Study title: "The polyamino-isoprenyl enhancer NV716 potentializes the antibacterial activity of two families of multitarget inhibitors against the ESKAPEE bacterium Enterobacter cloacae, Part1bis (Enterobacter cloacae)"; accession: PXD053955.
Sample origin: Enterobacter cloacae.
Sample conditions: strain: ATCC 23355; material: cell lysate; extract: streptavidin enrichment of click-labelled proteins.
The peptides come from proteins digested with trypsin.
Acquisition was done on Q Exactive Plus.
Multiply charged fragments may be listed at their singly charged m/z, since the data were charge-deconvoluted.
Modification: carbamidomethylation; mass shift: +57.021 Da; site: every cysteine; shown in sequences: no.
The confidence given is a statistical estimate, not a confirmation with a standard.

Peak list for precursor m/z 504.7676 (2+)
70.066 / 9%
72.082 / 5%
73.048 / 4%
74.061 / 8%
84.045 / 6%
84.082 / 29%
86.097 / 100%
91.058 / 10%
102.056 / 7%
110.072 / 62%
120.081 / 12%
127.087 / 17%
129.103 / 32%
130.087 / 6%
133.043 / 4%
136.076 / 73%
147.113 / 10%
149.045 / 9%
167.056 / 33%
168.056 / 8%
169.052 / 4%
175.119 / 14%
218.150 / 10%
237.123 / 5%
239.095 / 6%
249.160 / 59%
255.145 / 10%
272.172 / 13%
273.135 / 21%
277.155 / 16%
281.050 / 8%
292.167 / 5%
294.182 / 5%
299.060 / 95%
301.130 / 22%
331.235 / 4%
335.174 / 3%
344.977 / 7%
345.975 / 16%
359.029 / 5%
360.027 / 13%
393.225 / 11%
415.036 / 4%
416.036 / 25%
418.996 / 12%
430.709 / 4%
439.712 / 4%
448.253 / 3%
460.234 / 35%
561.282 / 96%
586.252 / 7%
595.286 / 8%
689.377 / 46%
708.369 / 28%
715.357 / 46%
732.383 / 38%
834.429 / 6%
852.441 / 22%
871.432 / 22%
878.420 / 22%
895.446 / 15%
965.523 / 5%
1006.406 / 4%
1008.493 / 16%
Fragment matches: {"y1": 175.119, "y2": 272.172, "y4": 460.234, "y5": 561.282, "y6": 732.383, "y7": 895.446, "b2": 277.155, "b3": 448.253, "y2-NH3": 255.145, "y6-NH3": 715.357, "y7-NH3": 878.420, "y7-NH3 2+": 439.712, "a2": 249.160, "internal YK(carb)": 335.174, "imm(P)": 70.066, "imm(T)": 74.061, "imm(L/I)": 86.097, "imm(Y)": 136.076}
Top hit: IYK(carb)TGMPR
Confidence in the match: highly likely, 90%
Modifications: carbamylation on K3; Elemental formula: C44H73N13O12S; Intensity explained: 45%; Precursor neutral mass: 1007.521 Da